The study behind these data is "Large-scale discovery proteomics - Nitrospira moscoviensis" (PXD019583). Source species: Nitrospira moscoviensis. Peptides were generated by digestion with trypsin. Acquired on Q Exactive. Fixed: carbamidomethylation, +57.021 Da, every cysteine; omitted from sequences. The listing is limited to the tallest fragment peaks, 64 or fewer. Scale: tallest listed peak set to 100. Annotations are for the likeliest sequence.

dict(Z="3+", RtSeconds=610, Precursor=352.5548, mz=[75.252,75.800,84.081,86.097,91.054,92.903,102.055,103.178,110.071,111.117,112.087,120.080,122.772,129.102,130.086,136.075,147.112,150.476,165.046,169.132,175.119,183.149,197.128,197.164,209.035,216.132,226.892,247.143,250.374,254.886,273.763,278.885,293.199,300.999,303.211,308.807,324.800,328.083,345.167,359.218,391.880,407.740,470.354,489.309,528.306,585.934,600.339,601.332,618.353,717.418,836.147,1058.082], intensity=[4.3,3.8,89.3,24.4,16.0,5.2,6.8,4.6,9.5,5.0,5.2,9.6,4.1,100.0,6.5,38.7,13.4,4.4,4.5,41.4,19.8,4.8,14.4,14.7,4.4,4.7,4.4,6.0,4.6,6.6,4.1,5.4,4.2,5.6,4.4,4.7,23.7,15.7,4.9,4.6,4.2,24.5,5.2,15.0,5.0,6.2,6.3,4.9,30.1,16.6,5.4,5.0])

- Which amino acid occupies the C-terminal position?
  Arginine, R.

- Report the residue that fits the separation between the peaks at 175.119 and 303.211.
  A difference of 128.092 is observed; it matches lysine (K), residue mass 128.095.

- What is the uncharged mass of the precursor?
  The m/z less the proton mass (1.00728), all multiplied by 3, is 1054.643 Da.

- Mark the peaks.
  y(1)	175.12
y(2)	303.21
y(4)	489.31
y(5)	618.35
y(6)	717.42
y(6)²⁺	359.22
y(7)²⁺	407.74
y(5)-H2O	600.34
y(5)-NH3	601.33
immonium K-NH3	84.08
immonium L/I	86.10
immonium E	102.06
immonium R-NH3	112.09

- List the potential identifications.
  {"KIPVESVKR": 0.99}

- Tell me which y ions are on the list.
  y1, y2, y4, y5, y6 and y7.

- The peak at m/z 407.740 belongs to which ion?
  The peak at m/z 407.740 comes from y(7)²⁺, that is, the last 7 residues (PVESVKR), charge 2+.